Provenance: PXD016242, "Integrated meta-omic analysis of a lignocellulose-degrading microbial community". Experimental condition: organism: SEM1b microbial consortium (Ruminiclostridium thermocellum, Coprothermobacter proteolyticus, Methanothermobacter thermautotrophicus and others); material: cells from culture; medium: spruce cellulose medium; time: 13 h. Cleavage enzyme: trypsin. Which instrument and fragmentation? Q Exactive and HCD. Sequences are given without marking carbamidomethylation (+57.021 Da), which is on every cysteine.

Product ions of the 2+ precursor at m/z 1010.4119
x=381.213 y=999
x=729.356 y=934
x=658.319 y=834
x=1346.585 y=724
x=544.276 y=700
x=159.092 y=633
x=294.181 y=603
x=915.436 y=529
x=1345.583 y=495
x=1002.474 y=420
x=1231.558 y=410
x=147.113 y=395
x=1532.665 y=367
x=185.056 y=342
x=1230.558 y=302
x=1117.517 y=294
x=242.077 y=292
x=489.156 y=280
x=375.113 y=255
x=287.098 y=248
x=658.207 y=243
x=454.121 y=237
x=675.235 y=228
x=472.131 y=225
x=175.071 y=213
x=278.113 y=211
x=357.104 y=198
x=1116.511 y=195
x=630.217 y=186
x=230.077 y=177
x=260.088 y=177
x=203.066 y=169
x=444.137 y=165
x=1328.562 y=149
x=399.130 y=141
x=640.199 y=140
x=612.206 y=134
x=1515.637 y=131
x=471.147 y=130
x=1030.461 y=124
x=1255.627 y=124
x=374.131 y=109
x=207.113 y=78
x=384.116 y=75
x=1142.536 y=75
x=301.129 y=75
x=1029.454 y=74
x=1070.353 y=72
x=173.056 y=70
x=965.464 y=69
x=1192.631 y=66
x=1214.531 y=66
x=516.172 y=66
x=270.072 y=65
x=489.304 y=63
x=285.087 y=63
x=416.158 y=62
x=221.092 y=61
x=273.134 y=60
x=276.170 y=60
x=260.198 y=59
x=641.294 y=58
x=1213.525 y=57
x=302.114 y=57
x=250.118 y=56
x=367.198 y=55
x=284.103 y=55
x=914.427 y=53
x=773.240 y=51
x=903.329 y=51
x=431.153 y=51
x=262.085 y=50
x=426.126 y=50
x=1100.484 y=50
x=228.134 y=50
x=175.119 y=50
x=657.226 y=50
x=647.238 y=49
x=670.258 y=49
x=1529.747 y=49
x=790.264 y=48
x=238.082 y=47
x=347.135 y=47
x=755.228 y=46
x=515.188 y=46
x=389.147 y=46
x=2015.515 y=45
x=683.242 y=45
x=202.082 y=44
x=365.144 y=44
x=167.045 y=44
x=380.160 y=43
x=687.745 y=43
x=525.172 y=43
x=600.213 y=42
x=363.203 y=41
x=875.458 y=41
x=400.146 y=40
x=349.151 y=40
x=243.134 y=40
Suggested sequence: DSGDNWDNNSWANYSFK
Posterior probability: 0.99
PTMs: none
Calculated mass: 2018.8031 Da
Precursor error: +3.0 ppm
Matched intensity: 76%
Backbone bonds with an ion: 15 of 16
Taxon: Acetivibrio thermocellus
Stretches of unproven order: D1-S2
Ion assignments: y1 (147.11), y2 (294.18), y3 (381.21), y4 (544.28), y5 (658.32), y6 (729.36), y7 (915.44), y8 (1002.47), y9 (1116.51), y10 (1230.56), y11 (1345.58), b2 (203.07), b3 (260.09), b4 (375.11), b5 (489.16), b6 (675.24), b7 (790.26), y2-H2O (276.17), y3-H2O (363.20), y5-NH3 (641.29), y10-NH3 (1213.53), y11-NH3 (1328.56), b2-H2O (185.06), b3-H2O (242.08), b4-H2O (357.10), b5-H2O (471.15), b5-NH3 (472.13), b6-H2O (657.23), b6-NH3 (658.21), b7-NH3 (773.24), a2 (175.07), a6 (647.24), internal GD (173.06), internal NS (202.08), internal DN (230.08), internal NY-CO (250.12), internal NW-CO (273.13), internal NY (278.11), internal GDN (287.10), internal NW (301.13), internal WD (302.11), internal NYS-H2O (347.14), internal ANY (349.15), internal NYS (365.14), internal SGDN (374.13), internal DNW (416.16), internal DNNS (431.15), imm W (159.09), y10-NH3 isotope (1214.53), y10 isotope (1231.56), y11 isotope (1346.59)